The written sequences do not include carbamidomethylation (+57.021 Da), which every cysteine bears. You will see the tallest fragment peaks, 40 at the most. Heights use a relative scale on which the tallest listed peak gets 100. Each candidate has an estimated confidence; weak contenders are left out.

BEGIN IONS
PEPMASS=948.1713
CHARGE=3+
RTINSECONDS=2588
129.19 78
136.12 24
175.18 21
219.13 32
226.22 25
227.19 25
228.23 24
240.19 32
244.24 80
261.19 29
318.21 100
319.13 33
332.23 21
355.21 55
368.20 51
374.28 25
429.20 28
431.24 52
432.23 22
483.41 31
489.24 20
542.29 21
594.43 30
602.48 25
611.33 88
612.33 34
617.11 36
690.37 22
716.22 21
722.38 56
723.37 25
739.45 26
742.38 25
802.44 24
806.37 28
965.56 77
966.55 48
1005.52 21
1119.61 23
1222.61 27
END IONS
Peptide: VW[Dioxidation]IFKGEILGGM[Oxidation]AAVEQPEKPAAQPK (confidence 40%); else anything else (confidence 60%)
Neutral mass: 2841.492 Da
Peak identities:
y1-18	129.19
y2-18	226.22
y2	244.24
b2	318.21
y3-17	355.21
b3	431.24
y9^2	483.41
y6	611.33
y6 isotope	612.33
b11^2	617.11
b12^2	690.37
y7-17	722.38
y7-17 isotope	723.37
y7	739.45
y15^2	806.37
y9	965.56
y9 isotope	966.55
b8	1005.52
y11	1222.61

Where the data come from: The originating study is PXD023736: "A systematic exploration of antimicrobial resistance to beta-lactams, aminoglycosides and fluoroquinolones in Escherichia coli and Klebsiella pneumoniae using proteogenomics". The sample is from Escherichia coli. Conditions of this sample: material: cell pellet; medium: Mueller-Hinton II broth; time: overnight culture. The proteins were cleaved with trypsin. MS/MS on Orbitrap Fusion Lumos, fragmentation by HCD. Fragment m/z values are accurate only to about 0.5.